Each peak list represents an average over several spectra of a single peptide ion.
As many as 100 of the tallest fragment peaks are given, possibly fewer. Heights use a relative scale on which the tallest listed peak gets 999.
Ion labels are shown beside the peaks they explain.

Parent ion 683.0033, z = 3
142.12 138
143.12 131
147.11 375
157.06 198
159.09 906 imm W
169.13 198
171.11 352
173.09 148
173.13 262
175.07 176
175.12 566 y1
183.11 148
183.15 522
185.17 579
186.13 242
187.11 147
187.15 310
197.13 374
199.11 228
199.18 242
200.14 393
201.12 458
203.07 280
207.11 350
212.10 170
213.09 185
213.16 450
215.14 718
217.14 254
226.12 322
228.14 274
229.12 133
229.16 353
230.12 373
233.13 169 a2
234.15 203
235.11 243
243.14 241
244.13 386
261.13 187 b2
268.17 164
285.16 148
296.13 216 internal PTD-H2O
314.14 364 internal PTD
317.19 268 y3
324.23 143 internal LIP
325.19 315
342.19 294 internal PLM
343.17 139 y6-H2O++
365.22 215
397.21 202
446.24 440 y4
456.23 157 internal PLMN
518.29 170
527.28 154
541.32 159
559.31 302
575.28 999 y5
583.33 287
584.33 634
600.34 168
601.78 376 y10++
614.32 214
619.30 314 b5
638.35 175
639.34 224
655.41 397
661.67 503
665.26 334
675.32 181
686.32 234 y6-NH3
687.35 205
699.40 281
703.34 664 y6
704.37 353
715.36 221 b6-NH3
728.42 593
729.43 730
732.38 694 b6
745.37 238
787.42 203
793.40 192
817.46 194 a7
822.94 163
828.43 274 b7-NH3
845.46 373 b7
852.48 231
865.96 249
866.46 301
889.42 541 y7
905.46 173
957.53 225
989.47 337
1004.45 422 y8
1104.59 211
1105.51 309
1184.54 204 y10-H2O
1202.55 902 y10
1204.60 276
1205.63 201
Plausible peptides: {"YPLMNLIPTDWQEEAAR": "confident"}
Mods: none | Share of listed intensity explained: 33% | Species: Escherichia coli | Order taken from the database: Y1-P2, L3-N5, P8-T9

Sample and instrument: Biological source: Escherichia coli. The fragmentation method was HCD.